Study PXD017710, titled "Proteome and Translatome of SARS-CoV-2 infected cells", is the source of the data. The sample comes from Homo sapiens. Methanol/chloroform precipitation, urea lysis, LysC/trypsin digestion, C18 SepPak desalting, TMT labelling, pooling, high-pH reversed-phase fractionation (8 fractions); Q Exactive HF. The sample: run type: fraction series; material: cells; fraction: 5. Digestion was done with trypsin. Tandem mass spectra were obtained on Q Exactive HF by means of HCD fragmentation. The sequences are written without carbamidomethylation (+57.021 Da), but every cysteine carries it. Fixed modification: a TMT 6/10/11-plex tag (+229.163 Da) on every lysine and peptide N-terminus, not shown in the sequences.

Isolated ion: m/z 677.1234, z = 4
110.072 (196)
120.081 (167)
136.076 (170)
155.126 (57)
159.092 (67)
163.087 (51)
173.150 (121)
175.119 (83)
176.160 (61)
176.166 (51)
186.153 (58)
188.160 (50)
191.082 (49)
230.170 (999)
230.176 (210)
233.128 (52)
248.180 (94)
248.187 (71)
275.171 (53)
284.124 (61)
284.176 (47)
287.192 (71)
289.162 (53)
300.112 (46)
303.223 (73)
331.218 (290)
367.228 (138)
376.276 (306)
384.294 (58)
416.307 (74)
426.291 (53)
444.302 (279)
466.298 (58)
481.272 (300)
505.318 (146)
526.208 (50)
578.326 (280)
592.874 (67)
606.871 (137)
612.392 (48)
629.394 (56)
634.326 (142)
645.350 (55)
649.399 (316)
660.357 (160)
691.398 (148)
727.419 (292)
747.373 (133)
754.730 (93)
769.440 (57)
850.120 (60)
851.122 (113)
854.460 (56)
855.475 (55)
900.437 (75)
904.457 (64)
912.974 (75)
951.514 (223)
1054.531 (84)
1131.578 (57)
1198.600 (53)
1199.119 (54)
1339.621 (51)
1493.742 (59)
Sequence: TLPADQKPECRPYWEK
Chance of being right: 99%
Mods: only the fixed ones
Molecular formula: C114[13C]12H196N27[15N]3O33S
Calculated mass: 2704.4615 Da
Matched intensity: 53%
Cleavages seen: 12 of 15
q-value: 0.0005
Protein match: Alpha-ketoglutarate-dependent dioxygenase FTO (FTO, Q9C0B1)
Protein positions: 463-478
Observed mass: 2704.464 Da
Order not fixed by the main ion series: P3-A4, P8-E9, C10-R11
Matched peaks:
110.072 (196) "n/a"
120.081 (167) "n/a"
136.076 (170) "imm(Y)"
155.126 (57) "n/a"
159.092 (67) "imm(W)"
163.087 (51) "n/a"
173.150 (121) "n/a"
175.119 (83) "n/a"
176.160 (61) "n/a"
176.166 (51) "n/a"
186.153 (58) "n/a"
188.160 (50) "n/a"
191.082 (49) "n/a"
230.170 (999) "whole tag"
230.176 (210) "n/a"
233.128 (52) "n/a"
248.180 (94) "n/a"
248.187 (71) "n/a"
275.171 (53) "n/a"
284.124 (61) "int PAD"
284.176 (47) "n/a"
287.192 (71) "n/a"
289.162 (53) "n/a"
300.112 (46) "n/a"
303.223 (73) "a1"
331.218 (290) "b1"
367.228 (138) "n/a"
376.276 (306) "y1"
384.294 (58) "n/a"
416.307 (74) "a2"
426.291 (53) "b2-H2O"
444.302 (279) "b2"
466.298 (58) "n/a"
481.272 (300) "n/a"
505.318 (146) "y2"
526.208 (50) "n/a"
578.326 (280) "n/a"
592.874 (67) "n/a"
606.871 (137) "b7++"
612.392 (48) "b4"
629.394 (56) "n/a"
634.326 (142) "y7++"
645.350 (55) "n/a"
649.399 (316) "n/a"
660.357 (160) "y11+++"
691.398 (148) "y3"
727.419 (292) "b5"
747.373 (133) "y9++"
754.730 (93) "y14+++"
769.440 (57) "int PADQK"
850.120 (60) "n/a"
851.122 (113) "n/a"
854.460 (56) "y4"
855.475 (55) "b6"
900.437 (75) "n/a"
904.457 (64) "n/a"
912.974 (75) "n/a"
951.514 (223) "y5"
1054.531 (84) "n/a"
1131.578 (57) "n/a"
1198.600 (53) "n/a"
1199.119 (54) "n/a"
1339.621 (51) "n/a"
1493.742 (59) "y9"